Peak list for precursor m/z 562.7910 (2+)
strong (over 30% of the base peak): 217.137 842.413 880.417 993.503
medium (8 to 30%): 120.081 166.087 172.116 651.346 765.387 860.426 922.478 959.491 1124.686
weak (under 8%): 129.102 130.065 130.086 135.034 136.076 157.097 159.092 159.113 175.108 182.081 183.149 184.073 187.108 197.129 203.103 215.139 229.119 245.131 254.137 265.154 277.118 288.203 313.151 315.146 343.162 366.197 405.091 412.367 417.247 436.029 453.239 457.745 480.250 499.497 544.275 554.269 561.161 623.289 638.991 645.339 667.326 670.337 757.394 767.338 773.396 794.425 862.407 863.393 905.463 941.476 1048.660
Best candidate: TTQKWQSVF (99%)
PTMs: none; Molecular formula: C52H77N13O15; Calculated mass: 1123.5662 Da; Precursor mass error: +1.1 ppm; Backbone bonds with an ion: 6 of 8; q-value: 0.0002; Protein match: Protein mono-ADP-ribosyltransferase TIPARP (TIPARP, Q7Z3E1); Residues: 274-282; Organism: Homo sapiens; Precursor neutral mass: 1123.567 Da; Order taken from the database: K4-W5
Peak labels: y1 (166.087), y2 (265.154), y4 (480.250), y6 (794.425), y7 (922.478), b2 (203.103), b5 (645.339), b6 (773.396), b7 (860.426), b8 (959.491), y7-NH3 (905.463), b3-H2O (313.151), b7-H2O (842.413), b8-H2O (941.476), a2 (175.108), Imm-F (120.081), Imm-W (159.092)

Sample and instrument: Material from Homo sapiens was analysed. Sample conditions: material: primary tumor tissue (colon); clinical group: colorectal adenocarcinoma; extract: HLA class I peptides (W6/32 immunoprecipitation). No protease was added before measurement. Instrument of acquisition: Orbitrap Ascend.